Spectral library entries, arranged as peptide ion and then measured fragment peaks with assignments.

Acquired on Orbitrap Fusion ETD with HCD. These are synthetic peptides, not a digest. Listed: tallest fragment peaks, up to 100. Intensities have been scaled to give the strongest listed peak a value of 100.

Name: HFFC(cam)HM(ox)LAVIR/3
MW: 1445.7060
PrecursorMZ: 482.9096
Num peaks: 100
110.071 100 imm H
120.081 20 imm F
129.102 8
130.086 3
133.042 5 imm C(cam)
136.076 7
138.065 2
147.112 4
152.081 4
158.092 2 y1-NH3
159.090 7
170.059 4
175.119 27 y1
178.215 4
180.076 6
183.148 7
185.128 2 internal-LA
185.163 5 internal-VI-CO
199.179 2
207.111 5
211.143 4
213.159 2 internal-VI
219.149 7
233.131 3
235.144 2
241.132 4
257.140 22 a2
258.163 11
267.148 6
271.176 6 y2-NH3
272.173 2
273.154 4
284.195 4 internal-LAV
285.134 28 b2
288.203 7 y2
298.096 2 internal-C(cam)H
319.644 5
327.717 6
351.152 71
365.149 55 b5++
387.271 17 y3
392.670 5
396.248 13 y7-CH4SO++
406.668 22
414.193 8 b3-H2O
426.231 2
428.246 10 y7++
432.205 5 b3
433.882 9
438.667 31 b6++
445.164 2 internal-FC(cam)H
449.219 5
451.218 4
454.736 5
458.241 2
458.307 58 y4
461.576 78 parent-CH4SO+++
463.211 5
474.220 2
476.263 9 y8-CH4SO++
481.210 5
495.207 7 b7++
498.727 9
501.226 6
508.264 9 y8++
530.720 6
531.229 6
532.244 2
549.798 17 y9-CH4SO++
557.298 4
564.234 7 a4
571.392 70 y5
581.374 4
581.792 10 y9++
592.233 28 b4
623.331 32
654.429 50 y6-CH4SO
655.315 14
655.444 12
655.833 12
679.314 23
698.328 3
701.292 5 a5
704.377 9
718.426 15 y6
719.399 9
722.365 8
729.294 12 b5
731.395 5
752.403 6
754.396 5
778.388 8
786.357 5
791.493 10 y7-CH4SO
792.486 3 y7-CH4SO 13C
852.430 2
855.477 5
867.455 2
908.465 2
951.515 5 y8-CH4SO
Chance of being right: 99%

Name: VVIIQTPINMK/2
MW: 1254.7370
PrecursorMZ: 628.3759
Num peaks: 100
101.071 5 imm Q
120.080 4
129.102 3 y1-H2O
133.043 3
147.113 6 y1
147.412 2
171.149 60 a2
175.119 3
178.217 4
185.128 3
185.164 4 internal-VI-CO
197.128 4
199.144 100 b2
199.179 32 internal-II-CO
213.159 6 internal-VI
215.138 10
223.108 8
225.123 2
227.175 16 internal-II
230.113 3 internal-QT
233.164 10
242.149 9 internal-IQ
243.134 12
250.118 2
256.167 5
261.159 7
263.113 8
267.207 8
278.151 5 y2
284.197 3
301.670 3 y5++
312.228 55 b3
325.186 9 internal-PIN
326.243 3 internal-VII
343.197 4 internal-IQT
355.234 8 internal-IIQ
374.244 3
375.170 4 y3-NH3
376.196 3
378.180 3
385.254 6
392.195 14 y3
397.317 4 a4
407.219 11 y7-H2O++
416.224 3 y7++
425.311 6 b4
442.276 2
454.304 2 internal-VIIQ
456.225 3 internal-PINM
463.758 8 y8-H2O++
472.765 5 y8++
474.749 3
487.269 16 y4-H2O
505.282 3 y4
514.300 2
520.303 4 y9-H2O++
525.247 3
557.279 3
585.303 6 y5-NH3
602.332 69 y5
659.350 2
668.318 3
672.317 10
685.363 6 y6-H2O
703.380 60 y6
714.410 3
769.336 7
771.435 17
774.388 2
785.400 7
788.389 14
789.423 3
795.413 3
796.406 7
797.391 2
813.428 17 y7-H2O
814.412 35 y7-NH3
816.454 4
831.438 63 y7
847.426 3
856.435 3
874.447 4
880.464 6
882.425 6
887.463 3
900.477 12
909.483 2
926.518 6 y8-H2O
927.508 3 y8-H2O 13C
944.522 69 y8
948.490 5
973.534 4
995.510 8
1013.571 8
1027.501 4
1039.601 5 y9-H2O
1040.577 4 y9-NH3
1057.606 58 y9
1142.543 5
1156.684 2 y10
Chance of being right: 99%